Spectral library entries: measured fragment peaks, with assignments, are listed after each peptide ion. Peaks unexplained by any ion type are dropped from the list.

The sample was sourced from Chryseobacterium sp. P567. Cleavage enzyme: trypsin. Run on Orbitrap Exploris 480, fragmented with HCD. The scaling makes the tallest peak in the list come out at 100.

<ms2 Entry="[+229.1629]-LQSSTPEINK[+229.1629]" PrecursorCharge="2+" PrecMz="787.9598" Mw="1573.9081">
<m_z>230.170 315.258 343.255 376.276 443.318 471.313 473.293 490.318 558.344 603.402 617.382 645.376 718.428 728.417 746.424 778.956 779.449 829.497 930.545 972.520 1017.574 1085.606 1104.608 1199.640 1215.648 1232.662</m_z>
<I>100 16 34 31 5 27 4 23 12 14 5 15 12 6 31 20 20 54 8 14 10 12 16 7 6 16</I>
<ann>"whole tag" "a1+" "b1+" "y1+" "a2+" "b2+" "y2-NH3+" "y2+" "b3+" "y3+" "a4+" "b4+" "a5+" "b5-H2O+" "b5+" "parent-H2O++" "parent-NH3++" "y5+" "y6+" "b7+" "y7+" "b8+" "y8+" "b9+" "y9-NH3+" "y9+"</ann>
</ms2>
ID confidence: high